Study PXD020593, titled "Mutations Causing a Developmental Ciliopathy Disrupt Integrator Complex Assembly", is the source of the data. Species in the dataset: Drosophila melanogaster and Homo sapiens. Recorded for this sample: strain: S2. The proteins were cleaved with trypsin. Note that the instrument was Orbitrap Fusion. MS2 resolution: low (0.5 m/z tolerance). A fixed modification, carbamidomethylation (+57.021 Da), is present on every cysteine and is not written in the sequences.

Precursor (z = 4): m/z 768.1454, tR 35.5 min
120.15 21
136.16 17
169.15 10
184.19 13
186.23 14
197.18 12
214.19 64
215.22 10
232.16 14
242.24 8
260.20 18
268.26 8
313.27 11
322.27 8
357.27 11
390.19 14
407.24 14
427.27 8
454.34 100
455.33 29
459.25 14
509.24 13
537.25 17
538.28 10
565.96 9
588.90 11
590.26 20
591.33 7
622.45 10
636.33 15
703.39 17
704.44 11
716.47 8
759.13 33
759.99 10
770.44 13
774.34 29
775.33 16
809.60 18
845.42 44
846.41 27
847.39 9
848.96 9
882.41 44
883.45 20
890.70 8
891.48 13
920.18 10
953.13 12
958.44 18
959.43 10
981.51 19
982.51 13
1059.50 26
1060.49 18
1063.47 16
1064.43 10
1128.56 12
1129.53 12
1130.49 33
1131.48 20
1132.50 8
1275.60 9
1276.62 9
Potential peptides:
#1 VNVNVLNHDGNLYDASTIATLAALMHFR: almost certain, 99%
Molecular formula: C135H213N39O41S; Calculated monoisotopic mass: 3068.5502 Da; Cleavages seen: 16 of 27; Protein: Exosome complex component RRP45 (Rrp45, Q8T4A9); Residues: 140-167; Protein's organism: Drosophila melanogaster
Ion assignments:
214.19  b2 or b4++
845.42  y7
1130.49  y10
774.34  y6
846.41  y7 isotope
1059.50  y9
120.15  imm. F
1131.48  y10 isotope
590.26  y4
958.44  y8
1060.49  y9 isotope
809.60  y15++
136.16  imm. Y
703.39  y5
775.33  y6 isotope
459.25  y3
509.24  b5-NH3
313.27  b3
588.90  b11++
959.43  y8 isotope
565.96  y10++
848.96  y23+++
427.27  b4
716.47  y13++
890.70  y16++
322.27  y2
591.33  y4 isotope